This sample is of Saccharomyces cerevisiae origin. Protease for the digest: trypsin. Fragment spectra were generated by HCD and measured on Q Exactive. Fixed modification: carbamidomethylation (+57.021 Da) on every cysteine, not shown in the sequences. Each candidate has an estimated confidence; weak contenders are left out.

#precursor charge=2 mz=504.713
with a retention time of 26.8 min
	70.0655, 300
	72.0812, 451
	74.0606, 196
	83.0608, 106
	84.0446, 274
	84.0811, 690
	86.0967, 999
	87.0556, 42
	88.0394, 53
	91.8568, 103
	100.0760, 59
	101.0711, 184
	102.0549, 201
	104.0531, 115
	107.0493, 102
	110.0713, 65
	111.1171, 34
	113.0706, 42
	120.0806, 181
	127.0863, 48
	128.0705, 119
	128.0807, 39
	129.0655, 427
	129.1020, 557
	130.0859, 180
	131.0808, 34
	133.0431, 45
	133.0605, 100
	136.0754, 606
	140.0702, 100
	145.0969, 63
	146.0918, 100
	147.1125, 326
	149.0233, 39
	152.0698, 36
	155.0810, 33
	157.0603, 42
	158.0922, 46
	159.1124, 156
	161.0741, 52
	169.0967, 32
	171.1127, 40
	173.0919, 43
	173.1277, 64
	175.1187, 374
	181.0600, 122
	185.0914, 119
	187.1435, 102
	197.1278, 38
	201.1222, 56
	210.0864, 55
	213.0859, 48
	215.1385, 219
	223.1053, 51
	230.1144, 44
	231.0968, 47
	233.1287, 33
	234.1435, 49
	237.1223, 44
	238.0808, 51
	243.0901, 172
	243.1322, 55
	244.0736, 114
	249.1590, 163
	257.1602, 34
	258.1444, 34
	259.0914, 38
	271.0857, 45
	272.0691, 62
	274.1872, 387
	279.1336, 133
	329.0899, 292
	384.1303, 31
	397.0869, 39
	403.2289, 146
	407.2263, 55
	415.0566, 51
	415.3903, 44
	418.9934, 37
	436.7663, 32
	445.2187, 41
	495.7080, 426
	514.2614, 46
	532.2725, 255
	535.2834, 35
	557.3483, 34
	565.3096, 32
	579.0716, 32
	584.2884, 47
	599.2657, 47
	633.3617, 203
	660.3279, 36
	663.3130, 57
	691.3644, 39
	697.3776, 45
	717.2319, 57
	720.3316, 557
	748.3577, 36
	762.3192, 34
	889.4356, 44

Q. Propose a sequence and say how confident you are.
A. QCGMEEVR (prob. 99%)

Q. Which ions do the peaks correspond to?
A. 720.3316 y6, 72.0812 imm(V), 495.7080 p-H2O^2, 274.1872 y2, 175.1187 y1, 329.0899 b3-NH3, 84.0446 imm(E-H2O), 532.2725 y4, 102.0549 imm(E), 101.0711 a1, 403.2289 y3, 104.0531 imm(M), 272.0691 b2-NH3, 717.2319 b6-H2O, 663.3130 y5, 158.0922 y1-NH3, 514.2614 y4-H2O, 133.0431 imm(C(cam)), 271.0857 b2-H2O, 257.1602 y2-NH3